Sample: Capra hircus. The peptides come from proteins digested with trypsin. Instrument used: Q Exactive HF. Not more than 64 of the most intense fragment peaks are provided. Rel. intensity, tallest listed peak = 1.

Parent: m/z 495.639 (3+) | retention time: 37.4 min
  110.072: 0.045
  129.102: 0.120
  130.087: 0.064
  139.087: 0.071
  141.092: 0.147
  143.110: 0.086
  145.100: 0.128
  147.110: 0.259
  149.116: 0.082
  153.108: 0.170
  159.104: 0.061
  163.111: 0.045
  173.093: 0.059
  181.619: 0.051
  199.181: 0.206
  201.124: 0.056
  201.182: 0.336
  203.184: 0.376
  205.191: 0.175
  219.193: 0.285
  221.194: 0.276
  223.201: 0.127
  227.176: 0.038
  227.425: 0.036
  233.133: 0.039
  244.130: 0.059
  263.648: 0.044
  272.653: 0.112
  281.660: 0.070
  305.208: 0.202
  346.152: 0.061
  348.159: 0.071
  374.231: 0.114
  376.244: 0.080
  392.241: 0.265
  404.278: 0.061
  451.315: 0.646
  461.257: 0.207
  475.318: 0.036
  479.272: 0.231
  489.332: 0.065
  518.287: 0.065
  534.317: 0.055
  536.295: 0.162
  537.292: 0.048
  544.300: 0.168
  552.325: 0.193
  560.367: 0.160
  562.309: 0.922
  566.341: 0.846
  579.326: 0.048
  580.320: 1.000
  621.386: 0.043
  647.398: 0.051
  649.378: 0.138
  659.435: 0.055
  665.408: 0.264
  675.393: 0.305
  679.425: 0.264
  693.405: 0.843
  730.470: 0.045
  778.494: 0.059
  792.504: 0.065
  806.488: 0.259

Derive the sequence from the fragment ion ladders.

With m/z 495.639 and charge 3+, the precursor has a neutral mass of 1483.895 Da.

The y series is read from the C-terminus and starts from water plus a proton (19.018):
y1 451.315: +432.297 = K(+304.21)
y2 566.341: +115.026 = D
y3 679.425: +113.084 = L/I
y4 792.504: +113.079 = L/I
From: last y ion; to: whole peptide (MH+); difference: 692.40 = a stretch that the mass alone does not identify

Reading the b ions from the N-terminus, with a proton (1.007) as the start:
b1 392.241: +391.234 = S with the terminal +304.21
b2 479.272: +87.031 = S
b3 580.320: +101.048 = T
b4 693.405: +113.085 = L/I
b5 806.488: +113.083 = L/I
Gap between the last b ion and the whole peptide (MH+, less water): 660.40 = a stretch that the mass alone does not identify

Peptide: [iTRAQ8plex]-SSTLLIDK[iTRAQ8plex] | calculated mass: 1483.907 Da. These steps cannot tell L from I.

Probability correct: 99%
Explained peaks: 305.208 = tag ion; 392.241 = b(1); 451.315 = y(1); 461.257 = b(2)-H2O; 479.272 = b(2); 552.325 = a(3); 562.309 = b(3)-H2O; 566.341 = y(2); 580.320 = b(3); 665.408 = a(4); 675.393 = b(4)-H2O; 679.425 = y(3); 693.405 = b(4); 778.494 = a(5); 792.504 = y(4); 806.488 = b(5)